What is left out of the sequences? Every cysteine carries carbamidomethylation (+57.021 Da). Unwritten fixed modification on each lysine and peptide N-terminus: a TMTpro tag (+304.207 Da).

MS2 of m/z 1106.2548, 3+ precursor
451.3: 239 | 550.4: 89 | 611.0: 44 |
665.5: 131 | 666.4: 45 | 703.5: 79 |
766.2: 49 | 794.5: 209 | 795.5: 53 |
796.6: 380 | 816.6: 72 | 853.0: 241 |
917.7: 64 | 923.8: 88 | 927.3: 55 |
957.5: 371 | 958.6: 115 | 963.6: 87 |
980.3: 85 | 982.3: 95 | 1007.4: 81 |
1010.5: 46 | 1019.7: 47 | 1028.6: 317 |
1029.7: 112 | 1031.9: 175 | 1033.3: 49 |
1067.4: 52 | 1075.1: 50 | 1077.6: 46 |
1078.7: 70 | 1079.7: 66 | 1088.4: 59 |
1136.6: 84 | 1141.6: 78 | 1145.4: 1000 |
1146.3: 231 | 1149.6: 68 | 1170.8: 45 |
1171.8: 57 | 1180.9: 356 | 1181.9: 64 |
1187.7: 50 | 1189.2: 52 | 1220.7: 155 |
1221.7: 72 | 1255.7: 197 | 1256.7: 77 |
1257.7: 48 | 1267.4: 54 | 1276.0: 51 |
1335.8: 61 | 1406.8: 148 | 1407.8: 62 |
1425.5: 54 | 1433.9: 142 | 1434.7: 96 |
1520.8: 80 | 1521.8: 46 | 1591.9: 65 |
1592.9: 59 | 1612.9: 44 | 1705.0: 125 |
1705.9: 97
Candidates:
* VAEVLFDAADANAIEEVNLAYEN(+0.98)VK [almost certain]
Modifications: deamidation on N23
Chemical formula: C136[13C]14H236N30[15N]4O49
Explained intensity: 79%
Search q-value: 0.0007
Protein match: Cytoplasmic dynein 1 heavy chain 1 (DYNC1H1, Q14204)
Position in protein: 507-531
Order not shown by the fragments: V1-V4
Fragment annotation:
451.3: 239 (y1) | 550.4: 89 (y2) | 611.0: 44 (unassigned) |
665.5: 131 (y3) | 666.4: 45 (y3 iso1) | 703.5: 79 (b4) |
766.2: 49 (unassigned) | 794.5: 209 (y4) | 795.5: 53 (y4 iso1) |
796.6: 380 (b13 2+) | 816.6: 72 (b5) | 853.0: 241 (b14 2+) |
917.7: 64 (b15 2+) | 923.8: 88 (unassigned) | 927.3: 55 (unassigned) |
957.5: 371 (y5) | 958.6: 115 (y5 iso1) | 963.6: 87 (b6) |
980.3: 85 (unassigned) | 982.3: 95 (b16 2+) | 1007.4: 81 (unassigned) |
1010.5: 46 (y6-H2O) | 1019.7: 47 (unassigned) | 1028.6: 317 (y6) |
1029.7: 112 (y6 iso1) | 1031.9: 175 (b17 2+) | 1033.3: 49 (unassigned) |
1067.4: 52 (unassigned) | 1075.1: 50 (unassigned) | 1077.6: 46 (unassigned) |
1078.7: 70 (b7) | 1079.7: 66 (unassigned) | 1088.4: 59 (unassigned) |
1136.6: 84 (unassigned) | 1141.6: 78 (y7) | 1145.4: 1000 (b19 2+) |
1146.3: 231 (unassigned) | 1149.6: 68 (b8) | 1170.8: 45 (unassigned) |
1171.8: 57 (b20-H2O 2+) | 1180.9: 356 (b20 2+) | 1181.9: 64 (unassigned) |
1187.7: 50 (unassigned) | 1189.2: 52 (unassigned) | 1220.7: 155 (b9) |
1221.7: 72 (b9 iso1) | 1255.7: 197 (y8) | 1256.7: 77 (y8 iso1) |
1257.7: 48 (unassigned) | 1267.4: 54 (unassigned) | 1276.0: 51 (unassigned) |
1335.8: 61 (b10) | 1406.8: 148 (b11) | 1407.8: 62 (b11 iso1) |
1425.5: 54 (unassigned) | 1433.9: 142 (b24 2+) | 1434.7: 96 (unassigned) |
1520.8: 80 (b12) | 1521.8: 46 (b12 iso1) | 1591.9: 65 (b13) |
1592.9: 59 (b13 iso1) | 1612.9: 44 (y11) | 1705.0: 125 (b14) |
1705.9: 97 (b14 iso1)

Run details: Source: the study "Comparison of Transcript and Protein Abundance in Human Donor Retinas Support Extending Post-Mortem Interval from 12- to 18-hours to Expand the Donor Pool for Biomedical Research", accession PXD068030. Species: Homo sapiens. The sample: material: retina (macular punch inferior to fovea); mixed in multiplex: post-mortem interval 12 h and 18 h, 7 donors; fraction: high pH fraction 23% acetonitrile. Digested with trypsin. Fragmentation by CID; spectra measured on Orbitrap Eclipse. Fragment m/z values are accurate only to about 0.5.